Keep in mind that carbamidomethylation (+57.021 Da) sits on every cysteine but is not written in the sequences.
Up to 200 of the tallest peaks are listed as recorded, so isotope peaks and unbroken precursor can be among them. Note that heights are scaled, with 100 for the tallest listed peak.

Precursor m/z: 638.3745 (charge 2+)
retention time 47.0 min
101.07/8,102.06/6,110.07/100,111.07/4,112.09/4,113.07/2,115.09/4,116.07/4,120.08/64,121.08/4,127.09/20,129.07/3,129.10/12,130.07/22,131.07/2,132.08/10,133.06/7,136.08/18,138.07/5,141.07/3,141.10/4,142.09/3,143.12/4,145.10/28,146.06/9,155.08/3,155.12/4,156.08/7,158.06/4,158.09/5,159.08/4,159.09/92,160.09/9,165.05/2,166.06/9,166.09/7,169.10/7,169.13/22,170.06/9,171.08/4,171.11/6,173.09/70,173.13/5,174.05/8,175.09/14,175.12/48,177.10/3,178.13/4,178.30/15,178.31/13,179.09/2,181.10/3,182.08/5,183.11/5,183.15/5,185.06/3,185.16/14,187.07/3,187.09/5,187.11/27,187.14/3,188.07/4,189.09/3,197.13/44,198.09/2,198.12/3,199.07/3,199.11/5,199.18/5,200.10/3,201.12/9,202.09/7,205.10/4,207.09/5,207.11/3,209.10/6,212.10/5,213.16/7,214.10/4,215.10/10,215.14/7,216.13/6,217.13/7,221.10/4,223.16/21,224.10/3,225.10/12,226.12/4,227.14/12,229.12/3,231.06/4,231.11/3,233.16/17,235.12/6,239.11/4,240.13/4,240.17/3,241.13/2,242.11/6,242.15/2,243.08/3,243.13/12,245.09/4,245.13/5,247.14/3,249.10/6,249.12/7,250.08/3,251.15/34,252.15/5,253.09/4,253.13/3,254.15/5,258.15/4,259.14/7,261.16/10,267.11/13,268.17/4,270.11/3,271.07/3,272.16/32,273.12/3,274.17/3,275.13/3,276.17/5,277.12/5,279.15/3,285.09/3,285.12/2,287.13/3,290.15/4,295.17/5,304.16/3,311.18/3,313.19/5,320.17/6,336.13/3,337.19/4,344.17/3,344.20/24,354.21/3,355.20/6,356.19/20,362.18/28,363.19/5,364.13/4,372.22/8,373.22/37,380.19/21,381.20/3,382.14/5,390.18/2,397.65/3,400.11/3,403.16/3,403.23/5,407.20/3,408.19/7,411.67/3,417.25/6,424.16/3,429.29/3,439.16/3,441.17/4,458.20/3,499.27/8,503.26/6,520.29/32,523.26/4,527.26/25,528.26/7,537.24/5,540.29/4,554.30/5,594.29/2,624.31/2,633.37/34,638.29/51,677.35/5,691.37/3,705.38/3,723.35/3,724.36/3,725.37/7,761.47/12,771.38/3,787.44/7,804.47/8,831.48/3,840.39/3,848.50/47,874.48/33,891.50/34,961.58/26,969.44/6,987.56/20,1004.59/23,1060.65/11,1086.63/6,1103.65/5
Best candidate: TAVISK[Carbamyl]LFPTR
ID confidence: high
Alternative assignments: nothing close
Formula: C58H98N16O16
Precursor mass error: -0.2 ppm
Bond coverage: 9 of 10
Source protein: Succinate dehydrogenase [ubiquinone] flavoprotein subunit, mitochondrial (O3P69_009343, A0AAW0TBB0)
Taxon: Scylla paramamosain
Observed mass: 1274.734 Da
Annotation:
b2 173.09
imm F 120.08
y1 175.12
y3 373.22
y5 633.37
y7 891.50
y7-17 874.48
y4 520.29
b3 272.16
a2 145.10
y8 1004.59
y3-17 356.19
y8-17 987.56
int ISK[Carbamyl] 372.22
y6 804.47
y2-17 259.14
y6-17 787.44
y9-17 1086.63
y4-17 503.26
y9 1103.65
y1-17 158.09
b6-18(2+) 313.19
b3-18 254.15
y2 276.17
imm F 13C 121.08
imm R-17 112.09
b2-18 155.08
int ISK[Carbamyl]-18 354.21

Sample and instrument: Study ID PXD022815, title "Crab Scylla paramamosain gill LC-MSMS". Sample organism: Scylla paramamosain. The sample was digested using trypsin. Instrument: Orbitrap Fusion Lumos (fragmentation by HCD).